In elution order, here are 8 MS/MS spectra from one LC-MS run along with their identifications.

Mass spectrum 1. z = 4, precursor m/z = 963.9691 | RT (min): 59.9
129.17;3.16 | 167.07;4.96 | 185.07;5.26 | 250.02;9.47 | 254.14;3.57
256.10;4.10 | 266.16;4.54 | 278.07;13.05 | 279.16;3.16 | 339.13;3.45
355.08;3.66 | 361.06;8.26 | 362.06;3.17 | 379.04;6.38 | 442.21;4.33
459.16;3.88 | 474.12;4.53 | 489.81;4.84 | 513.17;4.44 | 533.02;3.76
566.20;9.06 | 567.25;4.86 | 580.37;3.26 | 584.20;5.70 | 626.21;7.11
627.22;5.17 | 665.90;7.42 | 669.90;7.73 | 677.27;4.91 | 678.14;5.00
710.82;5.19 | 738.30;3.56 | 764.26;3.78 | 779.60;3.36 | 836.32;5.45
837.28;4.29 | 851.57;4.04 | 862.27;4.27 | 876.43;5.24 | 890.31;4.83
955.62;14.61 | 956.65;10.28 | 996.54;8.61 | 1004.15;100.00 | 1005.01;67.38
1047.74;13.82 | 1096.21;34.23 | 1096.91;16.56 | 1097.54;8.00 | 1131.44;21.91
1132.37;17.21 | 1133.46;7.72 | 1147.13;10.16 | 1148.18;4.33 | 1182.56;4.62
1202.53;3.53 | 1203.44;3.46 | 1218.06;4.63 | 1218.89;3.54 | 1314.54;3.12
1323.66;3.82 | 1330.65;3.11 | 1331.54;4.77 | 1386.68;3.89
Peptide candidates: {"NYTLDSAAAASPSVAAATPSPPPQSAVQAPGSTYPNHMK": "very likely, 90%"}
Formula: C167H258N46O57S
Calculated mass: 3851.8425 Da
Mass error: +1.3 ppm
Intensity explained: 48%
Order taken from the database: N1-T3, L4-A8, A9-T18, P22-Q28, P30-Y34, P35-K39
Annotated peaks: 626.21 = y5 | 1131.44 = y10 | 566.20 = y10++ | 1202.53 = y11 | 955.62 = y18++ | 1004.15 = y19++ | 1047.74 = y20++ | 1096.21 = y21++ | 379.04 = b3 | 836.32 = b8 | 361.06 = b3-H2O | 474.12 = b4-H2O | 677.27 = b6-NH3 | 1331.54 = b14-NH3 | 250.02 = a2 | 278.07 = y2 or b2 | 1132.37 = y10 13C

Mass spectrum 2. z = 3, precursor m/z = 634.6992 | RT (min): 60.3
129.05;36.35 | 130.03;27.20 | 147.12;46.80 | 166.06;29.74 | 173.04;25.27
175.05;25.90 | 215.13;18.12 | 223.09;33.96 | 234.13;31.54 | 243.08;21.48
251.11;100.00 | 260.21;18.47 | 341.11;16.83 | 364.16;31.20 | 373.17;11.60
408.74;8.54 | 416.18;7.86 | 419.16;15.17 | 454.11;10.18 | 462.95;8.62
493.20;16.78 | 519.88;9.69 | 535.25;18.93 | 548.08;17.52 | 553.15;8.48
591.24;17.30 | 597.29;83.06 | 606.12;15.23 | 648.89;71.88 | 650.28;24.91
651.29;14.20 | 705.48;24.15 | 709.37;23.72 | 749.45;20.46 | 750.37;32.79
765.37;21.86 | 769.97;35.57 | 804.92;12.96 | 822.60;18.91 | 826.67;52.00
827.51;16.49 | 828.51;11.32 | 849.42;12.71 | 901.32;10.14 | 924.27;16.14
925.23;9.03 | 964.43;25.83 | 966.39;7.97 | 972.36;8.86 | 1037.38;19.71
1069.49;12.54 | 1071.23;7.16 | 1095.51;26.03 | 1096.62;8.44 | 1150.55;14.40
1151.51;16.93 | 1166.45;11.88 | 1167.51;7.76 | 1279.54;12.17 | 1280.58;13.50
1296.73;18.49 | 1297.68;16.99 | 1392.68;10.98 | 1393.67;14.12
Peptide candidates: {"IHIELPNEQARLDILK": "near certain, 99%"}
Formula: C85H144N24O25
Calculated mass: 1901.0734 Da
Mass error: +1.2 ppm
Intensity explained: 46%
Order taken from the database: P6-D13
Annotated peaks: 147.12 = y1 | 260.21 = y2 | 373.17 = y3 | 1296.73 = y11 | 648.89 = y11++ | 705.48 = y12++ | 769.97 = y13++ | 826.67 = y14++ | 597.29 = y15+++ | 251.11 = b2 | 364.16 = b3 | 493.20 = b4 | 765.37 = b13++ | 129.05 = y1-H2O | 243.08 = y2-NH3 | 223.09 = a2 | 1297.68 = y11 13C

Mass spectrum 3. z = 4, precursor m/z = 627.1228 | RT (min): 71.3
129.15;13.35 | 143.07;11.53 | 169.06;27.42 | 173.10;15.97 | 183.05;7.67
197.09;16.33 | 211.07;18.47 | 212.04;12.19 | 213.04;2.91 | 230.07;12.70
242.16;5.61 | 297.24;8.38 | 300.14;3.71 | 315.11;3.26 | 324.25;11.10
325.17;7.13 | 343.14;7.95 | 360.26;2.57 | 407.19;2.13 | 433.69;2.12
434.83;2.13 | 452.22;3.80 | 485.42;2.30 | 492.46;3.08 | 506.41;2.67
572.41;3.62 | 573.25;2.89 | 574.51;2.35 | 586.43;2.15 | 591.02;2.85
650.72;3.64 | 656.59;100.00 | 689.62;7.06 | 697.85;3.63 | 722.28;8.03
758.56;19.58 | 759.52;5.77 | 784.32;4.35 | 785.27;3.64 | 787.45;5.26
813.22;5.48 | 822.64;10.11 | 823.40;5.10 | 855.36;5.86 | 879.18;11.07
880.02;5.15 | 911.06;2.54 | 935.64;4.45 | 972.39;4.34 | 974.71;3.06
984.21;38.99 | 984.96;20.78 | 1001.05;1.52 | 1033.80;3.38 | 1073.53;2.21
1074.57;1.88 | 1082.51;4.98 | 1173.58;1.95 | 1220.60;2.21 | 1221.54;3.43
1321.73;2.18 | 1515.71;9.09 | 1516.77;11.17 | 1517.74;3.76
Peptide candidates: {"AASIPVPLIKPVVFTGKDVTEPVK": "near certain, 99%"}
Formula: C118H197N27O32
Calculated mass: 2504.4618 Da
Mass error: +0.1 ppm
Intensity explained: 48%
Order taken from the database: I4-P5, P11-V13, G16-K24
Annotated peaks: 972.39 = y9 | 1073.53 = y10 | 1220.60 = y11 | 1515.71 = y14 | 822.64 = y15++ | 879.18 = y16++ | 935.64 = y17++ | 984.21 = y18++ | 656.59 = y18+++ | 1033.80 = y19++ | 143.07 = b2 | 230.07 = b3 | 129.15 = y1-H2O | 1516.77 = b15-NH3 | 315.11 = a4 | 758.56 = y14++ or b15-H2O++ | 1074.57 = y10 13C | 1517.74 = b15-NH3 13C

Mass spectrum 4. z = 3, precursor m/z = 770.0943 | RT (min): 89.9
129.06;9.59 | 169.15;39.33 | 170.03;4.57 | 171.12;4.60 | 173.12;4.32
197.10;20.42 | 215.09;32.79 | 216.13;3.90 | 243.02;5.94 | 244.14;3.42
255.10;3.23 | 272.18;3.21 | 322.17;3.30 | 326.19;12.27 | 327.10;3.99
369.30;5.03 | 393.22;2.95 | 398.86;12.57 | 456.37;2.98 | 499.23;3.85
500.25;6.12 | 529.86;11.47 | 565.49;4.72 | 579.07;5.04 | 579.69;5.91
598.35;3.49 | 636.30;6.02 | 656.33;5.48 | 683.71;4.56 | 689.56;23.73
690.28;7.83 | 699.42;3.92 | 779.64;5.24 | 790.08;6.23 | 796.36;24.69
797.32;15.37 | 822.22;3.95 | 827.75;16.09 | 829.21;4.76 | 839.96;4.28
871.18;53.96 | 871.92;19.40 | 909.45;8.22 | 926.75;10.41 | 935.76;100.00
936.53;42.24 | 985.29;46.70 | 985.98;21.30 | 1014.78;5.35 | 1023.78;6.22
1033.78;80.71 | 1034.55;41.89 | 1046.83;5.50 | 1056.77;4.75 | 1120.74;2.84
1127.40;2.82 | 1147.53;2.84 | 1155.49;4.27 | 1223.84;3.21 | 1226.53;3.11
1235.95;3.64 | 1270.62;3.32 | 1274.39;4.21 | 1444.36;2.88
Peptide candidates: {"ELPVESDGAVRFVLPTVLNPR": "near certain, 99%"}
Formula: C104H170N28O31
Calculated mass: 2307.2587 Da
Mass error: +1.0 ppm
Intensity explained: 55%
Order taken from the database: E1-L2, D7-V10, F12-V13, V17-N19, P20-R21
Annotated peaks: 272.18 = y2 | 598.35 = y5 | 699.42 = y6 | 796.36 = y7 | 398.86 = y7++ | 909.45 = y8 | 1155.49 = y10 | 656.33 = y11++ | 827.75 = y15++ | 871.18 = y16++ | 935.76 = y17++ | 985.29 = y18++ | 1033.78 = y19++ | 689.56 = y19+++ | 243.02 = b2 | 255.10 = y2-NH3 | 322.17 = b3-H2O | 215.09 = a2 | 926.75 = y17-H2O++ or y17-NH3++ | 797.32 = y7 13C

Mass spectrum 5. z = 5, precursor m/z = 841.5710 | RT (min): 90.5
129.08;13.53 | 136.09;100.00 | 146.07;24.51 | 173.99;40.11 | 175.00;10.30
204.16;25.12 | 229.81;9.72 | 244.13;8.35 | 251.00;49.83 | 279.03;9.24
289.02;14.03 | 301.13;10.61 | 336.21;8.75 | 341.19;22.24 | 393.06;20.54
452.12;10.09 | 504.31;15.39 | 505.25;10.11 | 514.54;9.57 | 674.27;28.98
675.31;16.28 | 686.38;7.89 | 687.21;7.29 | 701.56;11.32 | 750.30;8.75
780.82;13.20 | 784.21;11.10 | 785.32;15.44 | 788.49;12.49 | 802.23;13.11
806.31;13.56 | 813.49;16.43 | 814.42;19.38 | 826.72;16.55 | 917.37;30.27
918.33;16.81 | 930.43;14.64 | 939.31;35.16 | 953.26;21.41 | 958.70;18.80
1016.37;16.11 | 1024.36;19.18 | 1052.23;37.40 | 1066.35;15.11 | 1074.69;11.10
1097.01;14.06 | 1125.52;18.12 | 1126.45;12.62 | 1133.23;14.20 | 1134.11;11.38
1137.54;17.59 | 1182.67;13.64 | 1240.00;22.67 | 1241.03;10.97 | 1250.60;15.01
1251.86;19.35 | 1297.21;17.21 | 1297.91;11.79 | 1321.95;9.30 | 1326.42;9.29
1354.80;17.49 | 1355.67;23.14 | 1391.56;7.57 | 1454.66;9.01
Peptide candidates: {"(+42.01)-MDYGGGFEDHELREAQREYLDFLDDDQDQGLYHGK": "very likely, 90%"}
Formula: C182H259N49O65S
Calculated mass: 4202.8188 Da
Mass error: -0.1 ppm
Intensity explained: 39%
Order taken from the database: G4-Q16, R17-Q27, G30-L31, G34-K35
Annotated peaks: 204.16 = y2 | 341.19 = y3 | 504.31 = y4 | 674.27 = y6 | 802.23 = y7 | 917.37 = y8 | 1251.86 = y32+++ | 173.99 = b1 | 289.02 = b2 | 452.12 = b3 | 939.31 = b16++ | 129.08 = y1-H2O | 785.32 = y7-NH3 | 146.07 = a1 | 136.09 = Imm-Y | 675.31 = y6 13C | 918.33 = y8 13C

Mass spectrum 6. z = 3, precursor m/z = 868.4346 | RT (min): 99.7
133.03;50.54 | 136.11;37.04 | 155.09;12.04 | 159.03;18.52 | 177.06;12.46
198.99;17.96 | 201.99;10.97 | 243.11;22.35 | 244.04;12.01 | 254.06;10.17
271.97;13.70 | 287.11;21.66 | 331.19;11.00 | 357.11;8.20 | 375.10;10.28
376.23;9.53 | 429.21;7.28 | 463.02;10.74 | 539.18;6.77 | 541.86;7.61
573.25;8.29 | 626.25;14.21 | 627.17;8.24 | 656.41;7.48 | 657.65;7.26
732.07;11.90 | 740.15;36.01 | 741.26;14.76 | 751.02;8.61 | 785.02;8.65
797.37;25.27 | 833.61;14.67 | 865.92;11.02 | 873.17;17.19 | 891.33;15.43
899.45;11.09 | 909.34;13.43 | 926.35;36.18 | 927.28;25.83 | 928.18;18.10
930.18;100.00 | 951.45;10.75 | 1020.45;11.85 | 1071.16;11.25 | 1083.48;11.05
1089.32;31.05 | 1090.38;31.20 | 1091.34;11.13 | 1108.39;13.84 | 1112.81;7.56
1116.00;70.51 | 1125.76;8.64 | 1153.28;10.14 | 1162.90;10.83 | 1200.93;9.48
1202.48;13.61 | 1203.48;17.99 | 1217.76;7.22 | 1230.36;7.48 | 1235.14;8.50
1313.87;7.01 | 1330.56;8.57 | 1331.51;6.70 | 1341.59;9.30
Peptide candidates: {"ASILNSPLISNYQLYWNSYNSR": "near certain, 99%"}
Formula: C118H175N31O36
Calculated mass: 2602.2816 Da
Mass error: +0.1 ppm
Intensity explained: 28%
Order taken from the database: A1-I3, L4-I9, S10-Y12, Y19-R22
Annotated peaks: 539.18 = y4 | 626.25 = y5 | 740.15 = y6 | 926.35 = y7 | 1089.32 = y8 | 1202.48 = y9 | 1330.56 = y10 | 271.97 = b3 | 909.34 = b9 | 254.06 = b3-H2O | 891.33 = b9-H2O | 357.11 = a4 | 136.11 = Imm-Y | 741.26 = y6 13C | 927.28 = y7 13C | 1331.51 = y10 13C

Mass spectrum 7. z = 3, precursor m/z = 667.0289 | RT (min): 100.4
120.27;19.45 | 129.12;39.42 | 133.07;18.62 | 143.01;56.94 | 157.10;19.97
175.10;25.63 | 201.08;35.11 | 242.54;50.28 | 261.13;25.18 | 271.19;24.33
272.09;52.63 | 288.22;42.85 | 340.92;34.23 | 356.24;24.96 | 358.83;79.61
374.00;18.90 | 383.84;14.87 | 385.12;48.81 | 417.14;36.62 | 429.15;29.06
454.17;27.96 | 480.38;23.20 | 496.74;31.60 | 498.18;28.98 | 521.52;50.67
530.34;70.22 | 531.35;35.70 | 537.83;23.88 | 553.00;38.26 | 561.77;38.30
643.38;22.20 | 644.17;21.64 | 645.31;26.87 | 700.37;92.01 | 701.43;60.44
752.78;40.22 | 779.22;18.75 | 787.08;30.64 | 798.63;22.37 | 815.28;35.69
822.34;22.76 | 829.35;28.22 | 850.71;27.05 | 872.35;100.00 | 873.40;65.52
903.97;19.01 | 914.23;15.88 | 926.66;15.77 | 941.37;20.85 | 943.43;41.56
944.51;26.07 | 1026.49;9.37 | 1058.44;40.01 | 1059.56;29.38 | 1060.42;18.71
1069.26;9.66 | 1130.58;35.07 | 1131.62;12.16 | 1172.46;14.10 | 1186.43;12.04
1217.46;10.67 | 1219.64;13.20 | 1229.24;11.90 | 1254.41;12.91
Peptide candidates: {"AAELIATSLADAGDGLIELR": "near certain, 99%"}
Formula: C86H147N23O31
Calculated mass: 1998.0633 Da
Mass error: +0.8 ppm
Intensity explained: 44%
Order taken from the database: A6-A10
Annotated peaks: 175.10 = y1 | 288.22 = y2 | 417.14 = y3 | 530.34 = y4 | 643.38 = y5 | 700.37 = y6 | 815.28 = y7 | 872.35 = y8 | 943.43 = y9 | 1058.44 = y10 | 143.01 = b2 | 272.09 = b3 | 385.12 = b4 | 498.18 = b5 | 941.37 = b10 | 157.10 = y1-H2O | 271.19 = y2-NH3 | 903.97 = b19-H2O++ | 873.40 = y8 13C | 944.51 = y9 13C | 1059.56 = y10 13C

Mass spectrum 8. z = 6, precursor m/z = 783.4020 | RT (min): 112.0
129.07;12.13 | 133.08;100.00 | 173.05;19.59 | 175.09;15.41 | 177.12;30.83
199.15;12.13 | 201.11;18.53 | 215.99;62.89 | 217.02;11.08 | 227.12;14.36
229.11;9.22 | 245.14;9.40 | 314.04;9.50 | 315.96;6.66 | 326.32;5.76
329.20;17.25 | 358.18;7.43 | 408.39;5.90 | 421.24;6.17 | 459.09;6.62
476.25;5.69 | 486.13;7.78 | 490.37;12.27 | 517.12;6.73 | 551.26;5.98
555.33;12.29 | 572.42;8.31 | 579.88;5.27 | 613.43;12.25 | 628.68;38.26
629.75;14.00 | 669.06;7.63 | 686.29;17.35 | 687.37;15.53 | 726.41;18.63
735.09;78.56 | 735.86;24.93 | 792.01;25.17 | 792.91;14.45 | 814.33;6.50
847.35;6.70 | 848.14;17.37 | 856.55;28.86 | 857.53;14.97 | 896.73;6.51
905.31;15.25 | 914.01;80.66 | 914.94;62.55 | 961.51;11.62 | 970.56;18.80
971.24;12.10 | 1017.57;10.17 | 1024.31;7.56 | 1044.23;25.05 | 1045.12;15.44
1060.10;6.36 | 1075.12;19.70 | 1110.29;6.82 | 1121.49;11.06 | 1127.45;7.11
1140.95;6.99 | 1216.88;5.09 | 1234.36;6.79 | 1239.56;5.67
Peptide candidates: {"TNIPFLQNVLNNNQFLHGTVDTQFIDENPDLFNLRPVQNR": "very likely, 90%"}
Formula: C209H320N60O64
Calculated mass: 4694.3630 Da
Mass error: +1.1 ppm
Intensity explained: 41%
Order taken from the database: T1-N2, P4-L6, N8-H17, G18-Q23, P29-D30, F32-R35, P36-N39
Annotated peaks: 175.09 = y1 | 613.43 = y5 | 572.42 = y9++ | 628.68 = y10++ | 735.09 = y12++ | 792.01 = y13++ | 856.55 = y14++ | 914.01 = y15++ | 970.56 = y16++ | 1044.23 = y17++ | 896.73 = y23+++ | 215.99 = b2 | 329.20 = b3 | 686.29 = b6 | 814.33 = b7 | 1239.56 = y10-NH3 | 555.33 = b5-H2O

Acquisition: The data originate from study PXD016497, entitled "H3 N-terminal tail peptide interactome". Sample source (organism): Xenopus laevis. Sample conditions: material: egg extract; extract: biotinylated H3.3 N-terminal tail peptide pull-down, streptavidin beads. Digestion was done with trypsin. Note that the data were acquired on Orbitrap Fusion with HCD fragmentation. Fragments were measured at unit resolution, so match them within 0.5 m/z.